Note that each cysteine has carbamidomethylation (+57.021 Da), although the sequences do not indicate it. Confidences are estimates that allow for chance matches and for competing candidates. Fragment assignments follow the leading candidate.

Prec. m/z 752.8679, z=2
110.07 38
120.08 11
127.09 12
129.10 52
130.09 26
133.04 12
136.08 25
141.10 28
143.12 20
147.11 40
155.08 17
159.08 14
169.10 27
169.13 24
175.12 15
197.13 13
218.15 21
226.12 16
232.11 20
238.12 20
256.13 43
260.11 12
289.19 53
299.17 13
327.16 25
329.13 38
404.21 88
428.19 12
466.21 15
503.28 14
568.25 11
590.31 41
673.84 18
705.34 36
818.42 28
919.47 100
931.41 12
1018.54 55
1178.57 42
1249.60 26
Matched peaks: y1 = 147.11, y2 = 218.15, y3 = 289.19, y4 = 404.21, y5 = 503.28, y6 = 590.31, y7 = 705.34, y8 = 818.42, y9 = 919.47, y10 = 1018.54, y11 = 1178.57, y12 = 1249.60, y13^2+ = 673.84, b2 = 159.08, b3 = 256.13, b4 = 327.16, y1-H2O = 129.10, y1-NH3 = 130.09, b3-H2O = 238.12, b6-H2O = 568.25, a4 = 299.17, GP-CO internal = 127.09, PA-CO internal = 141.10, GP internal = 155.08, PA internal = 169.10, GPA internal = 226.12, CV-CO internal = 232.11, CV internal = 260.11, PAC internal = 329.13, PACV internal = 428.19, imm. C(cam) = 133.04
Likeliest peptide: TGPACVTLDSVDAAK - near certain
Monoisotopic mass: 1503.7239 Da
Matched intensity: 85%
Bond coverage: 13 of 14
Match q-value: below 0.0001
Protein match: Protein disulfide-isomerase (MEDL_49254, A0A8S3TYR7)
Location: 129-143
Taxon: Mytilus edulis
Precursor neutral mass: 1503.721 Da
Order not shown by the fragments: T1-G2

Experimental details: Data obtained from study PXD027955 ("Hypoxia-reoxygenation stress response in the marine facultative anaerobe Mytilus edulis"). The sample under study is from Mytilus edulis. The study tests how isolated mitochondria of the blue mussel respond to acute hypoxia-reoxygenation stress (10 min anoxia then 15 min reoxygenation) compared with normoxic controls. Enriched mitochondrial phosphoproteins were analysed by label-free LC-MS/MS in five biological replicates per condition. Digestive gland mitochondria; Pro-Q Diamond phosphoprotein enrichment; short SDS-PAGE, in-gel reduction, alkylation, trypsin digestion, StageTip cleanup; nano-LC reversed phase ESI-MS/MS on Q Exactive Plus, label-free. Recorded for this sample: material: digestive gland mitochondria; extract: phosphoprotein enrichment; treatment: hypoxia-reoxygenation (10 min anoxia, 15 min reoxygenation). The proteins underwent trypsin digestion.